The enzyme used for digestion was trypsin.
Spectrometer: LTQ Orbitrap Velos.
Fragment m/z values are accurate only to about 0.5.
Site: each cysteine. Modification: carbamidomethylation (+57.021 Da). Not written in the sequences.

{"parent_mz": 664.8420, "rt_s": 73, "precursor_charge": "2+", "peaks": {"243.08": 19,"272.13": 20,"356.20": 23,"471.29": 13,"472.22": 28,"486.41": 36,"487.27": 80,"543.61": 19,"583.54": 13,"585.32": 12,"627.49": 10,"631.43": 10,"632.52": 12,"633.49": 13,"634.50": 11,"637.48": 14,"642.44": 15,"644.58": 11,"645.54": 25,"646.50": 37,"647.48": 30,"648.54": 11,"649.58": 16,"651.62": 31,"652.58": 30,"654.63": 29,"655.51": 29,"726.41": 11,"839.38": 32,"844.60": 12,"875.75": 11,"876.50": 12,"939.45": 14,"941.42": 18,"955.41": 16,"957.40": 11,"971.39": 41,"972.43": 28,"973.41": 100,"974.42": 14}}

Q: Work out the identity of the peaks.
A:
mz,ion
272.13,y2
876.50,y7
973.41,y8
487.27,y8^2
243.08,b2
356.20,b3
726.41,b7
839.38,b8
472.22,y3-H2O
585.32,y4-H2O
955.41,y8-H2O
974.42,y8 isotope

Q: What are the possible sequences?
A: ELIPGSELW(+31.99)PR, probability 90%

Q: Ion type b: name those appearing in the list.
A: b2, b3, b7 and b8.

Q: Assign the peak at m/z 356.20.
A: The signal at m/z 356.20 corresponds to b3, namely the first 3 residues (ELI), charge 1+.

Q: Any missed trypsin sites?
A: There are none.

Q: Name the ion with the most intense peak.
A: That's y8 at m/z 973.41, in other words the last 8 residues (PGSELWPR), charge 1+.